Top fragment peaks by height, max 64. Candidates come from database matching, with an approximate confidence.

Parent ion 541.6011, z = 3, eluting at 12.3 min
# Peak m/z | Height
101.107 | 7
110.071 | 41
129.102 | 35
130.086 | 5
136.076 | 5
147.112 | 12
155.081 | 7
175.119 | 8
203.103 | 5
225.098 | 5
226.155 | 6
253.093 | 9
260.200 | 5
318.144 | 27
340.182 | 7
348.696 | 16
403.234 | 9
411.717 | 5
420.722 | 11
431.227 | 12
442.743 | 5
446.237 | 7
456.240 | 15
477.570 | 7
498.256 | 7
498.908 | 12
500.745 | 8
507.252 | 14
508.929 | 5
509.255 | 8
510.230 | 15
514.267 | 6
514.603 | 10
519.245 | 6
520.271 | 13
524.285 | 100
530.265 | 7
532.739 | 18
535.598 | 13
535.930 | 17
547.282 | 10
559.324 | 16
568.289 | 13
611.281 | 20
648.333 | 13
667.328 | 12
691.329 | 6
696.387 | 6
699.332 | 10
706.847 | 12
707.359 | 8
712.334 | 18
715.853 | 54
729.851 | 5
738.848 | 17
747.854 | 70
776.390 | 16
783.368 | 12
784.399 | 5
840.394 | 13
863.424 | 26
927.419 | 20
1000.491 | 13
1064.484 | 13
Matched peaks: 101.107 [a1], 110.071 [Imm-H], 136.076 [Imm-Y], 155.081 [PG internal], 175.119 [y1], 203.103 [y3-H2O 2+], 225.098 [HS internal], 226.155 [b2], 318.144 [PGY internal], 340.182 [b6-NH3 2+], 348.696 [b6 2+], 411.717 [b8-H2O 2+], 420.722 [b8 2+], 431.227 [PGYI internal], 446.237 [b4], 456.240 [b9 2+], 498.256 [b10-NH3 2+], 498.908 [y14 3+], 500.745 [y10-CH4SO 2+], 510.230 [y4], 520.271 [p-CH4SO 3+], 532.739 [y10 2+], 535.598 [p-H2O 3+], 535.930 [p-NH3 3+], 547.282 [y5-CH4SO], 559.324 [b5], 568.289 [PGYIH internal], 611.281 [y5], 648.333 [y6-CH4SO], 667.328 [y13-CH4SO 2+], 696.387 [b6], 699.332 [y13 2+], 712.334 [y6], 715.853 [y14-CH4SO 2+], 738.848 [y14-H2O 2+], 747.854 [y14 2+], 776.390 [y8-CH4SO], 783.368 [y7], 840.394 [y8], 863.424 [y9-CH4SO], 927.419 [y9], 1064.484 [y10]
Ranking:
  KPGYIHSGATTSTM(+15.99)R, probability 99%
Mods: oxidation on M14
Molecular formula: C68H111N21O23S
Calculated mass: 1621.7882 Da
Bond coverage: 11 of 14
Species: Homo sapiens
Measured neutral mass: 1621.781 Da
Order not fixed by the main ion series: G3-Y4, S12-M14

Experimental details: organism=Homo sapiens. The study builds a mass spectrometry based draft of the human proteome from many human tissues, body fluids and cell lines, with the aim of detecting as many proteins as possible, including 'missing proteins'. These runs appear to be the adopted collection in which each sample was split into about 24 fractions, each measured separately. Cleavage enzyme: trypsin. Ions fragmented via HCD.